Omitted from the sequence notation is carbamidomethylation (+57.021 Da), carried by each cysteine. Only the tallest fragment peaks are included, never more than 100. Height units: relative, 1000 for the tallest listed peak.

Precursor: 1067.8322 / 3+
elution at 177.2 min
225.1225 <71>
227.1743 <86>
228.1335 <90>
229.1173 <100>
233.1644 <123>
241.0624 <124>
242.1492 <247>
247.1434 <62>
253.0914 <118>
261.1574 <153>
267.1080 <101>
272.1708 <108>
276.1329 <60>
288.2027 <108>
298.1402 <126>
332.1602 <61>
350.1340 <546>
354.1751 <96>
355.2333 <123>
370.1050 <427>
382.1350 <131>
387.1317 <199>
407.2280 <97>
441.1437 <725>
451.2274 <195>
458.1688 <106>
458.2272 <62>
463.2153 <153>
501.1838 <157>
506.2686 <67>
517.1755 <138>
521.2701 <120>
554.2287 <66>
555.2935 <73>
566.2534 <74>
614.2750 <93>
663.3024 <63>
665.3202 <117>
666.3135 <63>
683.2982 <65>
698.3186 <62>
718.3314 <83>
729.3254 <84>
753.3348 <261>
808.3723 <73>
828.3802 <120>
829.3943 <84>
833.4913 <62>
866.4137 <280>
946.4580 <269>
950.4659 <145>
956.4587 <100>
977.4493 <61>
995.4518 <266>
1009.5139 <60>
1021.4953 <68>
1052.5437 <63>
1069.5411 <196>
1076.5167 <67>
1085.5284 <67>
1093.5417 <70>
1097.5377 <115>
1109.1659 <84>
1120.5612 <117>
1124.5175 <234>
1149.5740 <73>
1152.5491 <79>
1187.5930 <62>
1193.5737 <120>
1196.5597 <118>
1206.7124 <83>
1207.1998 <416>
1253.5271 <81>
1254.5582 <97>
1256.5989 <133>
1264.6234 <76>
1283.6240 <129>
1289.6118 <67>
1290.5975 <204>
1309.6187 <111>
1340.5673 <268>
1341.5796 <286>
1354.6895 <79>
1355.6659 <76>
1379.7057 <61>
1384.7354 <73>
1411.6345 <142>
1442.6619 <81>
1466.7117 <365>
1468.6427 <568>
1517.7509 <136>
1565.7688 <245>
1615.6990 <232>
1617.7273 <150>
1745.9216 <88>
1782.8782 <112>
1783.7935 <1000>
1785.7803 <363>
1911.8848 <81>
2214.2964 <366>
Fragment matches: 272.1708: y2; 506.2686: y4; 666.3135: y5; 753.3348: y6; 866.4137: y7; 995.4518: y8; 1124.5175: y9; 1253.5271: y10; 1340.5673: y11; 1411.6345: y12; 1468.6427: y13; 1615.6990: y14; 808.3723: y14²⁺; 1783.7935: y16; 1911.8848: y17; 956.4587: y17²⁺; 1196.5597: y21²⁺; 350.1340: b3; 463.2153: b4; 1076.5167: b9; 1290.5975: b11; 977.4493: y8-H2O; 276.1329: int. AFG; 332.1602: int. YAP; 382.1350: int. EHD; 451.2274: int. ALEH; 1341.5796: y11 isotope
Proposed peptide: SDFLYALEHDVKPAFGASEEELSCYAPR (prob. 99%)
Molecular formula: C143H209N35O47S; Theoretical neutral mass: 3200.4761 Da; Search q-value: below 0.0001; From protein: Vesicle-fusing ATPase (G4VMW9); Residues: 478-505; Protein's organism: Schistosoma mansoni

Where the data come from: The sample was obtained from Schistosoma mansoni. The digesting enzyme was trypsin.